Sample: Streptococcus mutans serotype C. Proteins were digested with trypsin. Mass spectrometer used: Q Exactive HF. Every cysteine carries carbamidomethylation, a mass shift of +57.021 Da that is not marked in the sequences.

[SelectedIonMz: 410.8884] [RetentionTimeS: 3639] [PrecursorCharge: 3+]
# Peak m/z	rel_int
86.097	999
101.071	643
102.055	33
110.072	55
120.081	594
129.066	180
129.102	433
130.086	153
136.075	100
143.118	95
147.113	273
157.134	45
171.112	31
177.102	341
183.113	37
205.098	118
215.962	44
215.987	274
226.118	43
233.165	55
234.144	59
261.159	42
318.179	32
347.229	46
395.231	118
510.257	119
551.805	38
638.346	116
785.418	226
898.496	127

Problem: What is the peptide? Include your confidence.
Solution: GAGFLFKDTFK
Certainty: 99%

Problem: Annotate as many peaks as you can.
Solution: 86.097 = Imm-L/I; 101.071 = a2; 120.081 = Imm-F; 129.066 = b2; 129.102 = y1-H2O; 130.086 = y1-NH3; 147.113 = y1; 177.102 = GF-CO internal; 205.098 = GF internal; 233.165 = FL-CO internal; 261.159 = FL internal; 318.179 = GFL internal; 395.231 = y3; 510.257 = y4; 551.805 = y9(2+); 638.346 = y5; 785.418 = y6; 898.496 = y7